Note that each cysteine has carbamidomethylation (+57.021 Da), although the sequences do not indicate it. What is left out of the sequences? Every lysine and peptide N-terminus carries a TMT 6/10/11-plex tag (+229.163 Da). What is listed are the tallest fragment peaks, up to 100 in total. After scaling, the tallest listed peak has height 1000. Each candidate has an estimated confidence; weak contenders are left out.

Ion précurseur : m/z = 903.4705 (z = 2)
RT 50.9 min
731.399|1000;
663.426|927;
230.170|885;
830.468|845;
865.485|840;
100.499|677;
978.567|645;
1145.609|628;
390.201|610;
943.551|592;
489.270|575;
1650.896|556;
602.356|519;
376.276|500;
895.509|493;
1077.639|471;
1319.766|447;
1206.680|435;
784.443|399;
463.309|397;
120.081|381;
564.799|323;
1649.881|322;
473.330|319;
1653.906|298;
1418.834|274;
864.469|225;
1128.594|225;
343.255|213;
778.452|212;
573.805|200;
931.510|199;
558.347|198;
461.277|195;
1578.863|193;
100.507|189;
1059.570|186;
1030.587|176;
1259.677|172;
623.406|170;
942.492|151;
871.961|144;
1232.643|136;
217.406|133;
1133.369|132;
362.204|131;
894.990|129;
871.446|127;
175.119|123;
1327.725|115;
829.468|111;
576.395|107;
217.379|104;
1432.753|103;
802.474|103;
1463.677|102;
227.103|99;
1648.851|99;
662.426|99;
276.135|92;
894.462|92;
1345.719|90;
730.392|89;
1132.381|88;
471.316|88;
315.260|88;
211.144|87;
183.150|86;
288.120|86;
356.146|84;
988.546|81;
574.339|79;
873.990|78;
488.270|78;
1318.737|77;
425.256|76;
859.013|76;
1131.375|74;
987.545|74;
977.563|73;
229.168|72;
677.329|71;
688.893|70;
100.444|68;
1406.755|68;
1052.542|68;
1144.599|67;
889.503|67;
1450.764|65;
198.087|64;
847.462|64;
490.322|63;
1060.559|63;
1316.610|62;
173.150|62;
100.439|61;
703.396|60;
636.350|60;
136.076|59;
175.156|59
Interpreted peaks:
120.081	imm. F
136.076	imm. Y
175.119	y1
230.170	tag ion
315.260	a1
343.255	b1
490.322	b2
636.350	y5
864.469	y7
894.462	p-H2O++
942.492	b6
1316.610	y11
1463.677	y12
Ranked matches:
  LFSSYDVENIFSR 90%
Theoretical neutral mass: 1804.9199 Da | Precursor mass error: +3.6 ppm | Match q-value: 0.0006 | Taxon: Rattus norvegicus | Precursor neutral mass: 1804.926 Da | Stretches of unproven order: S3-D6, V7-E8, N9-S12

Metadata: The sample analysed here came from Rattus norvegicus. Sample details: material: adenohypophysis; multiplexed conditions: negative control and GnRH (gonadorelin) treated. The proteins had been digested by trypsin. Spectra from Q Exactive HF, fragmentation method HCD.